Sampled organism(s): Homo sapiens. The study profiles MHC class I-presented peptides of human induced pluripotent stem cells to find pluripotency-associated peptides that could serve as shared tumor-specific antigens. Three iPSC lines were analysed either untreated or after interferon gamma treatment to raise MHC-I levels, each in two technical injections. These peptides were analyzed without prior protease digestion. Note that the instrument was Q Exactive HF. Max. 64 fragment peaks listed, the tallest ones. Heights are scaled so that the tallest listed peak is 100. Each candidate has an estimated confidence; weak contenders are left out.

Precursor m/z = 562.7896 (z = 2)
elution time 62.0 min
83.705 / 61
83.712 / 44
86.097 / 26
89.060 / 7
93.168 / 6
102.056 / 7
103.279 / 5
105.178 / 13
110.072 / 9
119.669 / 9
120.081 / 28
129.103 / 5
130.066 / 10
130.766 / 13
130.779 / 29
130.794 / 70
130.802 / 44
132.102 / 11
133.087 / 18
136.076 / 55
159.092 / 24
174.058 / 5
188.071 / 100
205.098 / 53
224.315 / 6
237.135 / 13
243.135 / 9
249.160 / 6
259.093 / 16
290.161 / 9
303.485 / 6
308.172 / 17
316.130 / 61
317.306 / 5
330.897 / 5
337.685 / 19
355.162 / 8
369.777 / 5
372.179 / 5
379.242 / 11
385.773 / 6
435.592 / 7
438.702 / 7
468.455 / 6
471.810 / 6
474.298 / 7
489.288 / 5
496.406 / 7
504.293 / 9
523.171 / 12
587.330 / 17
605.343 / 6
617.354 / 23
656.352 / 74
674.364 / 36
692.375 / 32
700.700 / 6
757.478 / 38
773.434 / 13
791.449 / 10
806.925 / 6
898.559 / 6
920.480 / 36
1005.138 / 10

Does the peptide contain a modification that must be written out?
No, nothing to report.

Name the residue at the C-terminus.
Tryptophan, written W.

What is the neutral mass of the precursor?
Take the m/z, subtract 1.00728, multiply what remains by 2, and you get 1123.565 Da.

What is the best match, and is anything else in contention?
HVAPVTSVEW
Match probability: 0.99
Next best: -

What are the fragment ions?
205.098 [y1], 237.135 [b2], 308.172 [b3], 504.293 [b5], 605.343 [b6], 692.375 [b7], 791.449 [b8], 920.480 [b9], 316.130 [y2-H2O], 290.161 [b3-H2O], 587.330 [b6-H2O], 674.364 [b7-H2O], 337.685 [b7-H2O²⁺], 773.434 [b8-H2O], 102.056 [imm(E)], 110.072 [imm(H)], 159.092 [imm(W)]

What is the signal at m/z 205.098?
The peak at m/z 205.098 is y1: the last residue (W), charge 1+.

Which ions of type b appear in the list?
b2, b3, b5, b6, b7, b8 and b9.

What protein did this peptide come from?
Glutamate-rich WD repeat-containing protein 1 (GRWD1, Q9BQ67), residues 352 to 361.